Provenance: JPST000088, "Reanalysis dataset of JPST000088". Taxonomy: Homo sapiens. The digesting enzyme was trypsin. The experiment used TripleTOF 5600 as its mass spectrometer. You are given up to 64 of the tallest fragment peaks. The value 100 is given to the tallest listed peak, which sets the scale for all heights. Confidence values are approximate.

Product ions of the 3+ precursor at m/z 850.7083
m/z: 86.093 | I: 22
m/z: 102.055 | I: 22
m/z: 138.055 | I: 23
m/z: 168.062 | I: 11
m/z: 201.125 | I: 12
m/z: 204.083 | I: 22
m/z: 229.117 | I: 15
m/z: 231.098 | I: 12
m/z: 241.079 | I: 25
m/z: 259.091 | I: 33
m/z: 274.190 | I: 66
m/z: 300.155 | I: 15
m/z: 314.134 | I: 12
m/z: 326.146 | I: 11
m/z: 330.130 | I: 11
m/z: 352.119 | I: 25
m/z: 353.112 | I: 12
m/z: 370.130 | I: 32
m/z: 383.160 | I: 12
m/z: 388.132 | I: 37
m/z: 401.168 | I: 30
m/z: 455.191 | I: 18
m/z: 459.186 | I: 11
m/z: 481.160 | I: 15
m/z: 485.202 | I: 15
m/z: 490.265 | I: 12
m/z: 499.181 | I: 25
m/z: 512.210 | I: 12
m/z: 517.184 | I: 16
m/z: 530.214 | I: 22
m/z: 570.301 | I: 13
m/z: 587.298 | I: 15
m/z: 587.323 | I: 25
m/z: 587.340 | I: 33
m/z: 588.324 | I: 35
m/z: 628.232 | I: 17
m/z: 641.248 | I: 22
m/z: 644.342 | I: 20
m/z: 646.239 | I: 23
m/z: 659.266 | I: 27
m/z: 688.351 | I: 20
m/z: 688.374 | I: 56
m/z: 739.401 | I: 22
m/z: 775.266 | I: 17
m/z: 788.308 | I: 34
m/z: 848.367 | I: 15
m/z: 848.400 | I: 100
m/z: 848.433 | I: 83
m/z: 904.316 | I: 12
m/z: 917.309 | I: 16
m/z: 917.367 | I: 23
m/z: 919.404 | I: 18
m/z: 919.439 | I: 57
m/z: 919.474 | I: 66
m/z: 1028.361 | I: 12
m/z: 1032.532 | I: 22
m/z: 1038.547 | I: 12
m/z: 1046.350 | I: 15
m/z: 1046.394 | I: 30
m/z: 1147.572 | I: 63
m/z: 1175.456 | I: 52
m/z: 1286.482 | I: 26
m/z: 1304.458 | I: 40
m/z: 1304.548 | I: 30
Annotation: 102.055 (imm(E)), 274.190 (y2), 330.130 (internal-AEE), 383.160 (b4-H2O), 401.168 (b4), 490.265 (y4), 512.210 (b5-H2O), 517.184 (internal-EEEE), 530.214 (b5), 570.301 (y5-NH3), 587.323 (y5), 641.248 (b6-H2O), 659.266 (b6), 688.374 (y6), 788.308 (b7), 848.400 (y7), 919.439 (y8), 1028.361 (b9-H2O), 1032.532 (y9), 1046.394 (b9), 1147.572 (y10), 1175.456 (b10), 1286.482 (b11-H2O), 1304.458 (b11)
Interpretation: AAEEEEEEEEEVDLAC(+57.02)TPTDVR
P(correct): 99%
Elemental formula: C102H160N26O48S
Precursor mass error: +16.9 ppm
Explained intensity: 47%
From protein: G1/S-specific cyclin-D1 (CCND1, P24385)
Location: 270-291
Order taken from the database: A1-E4, T19-D20, V21-R22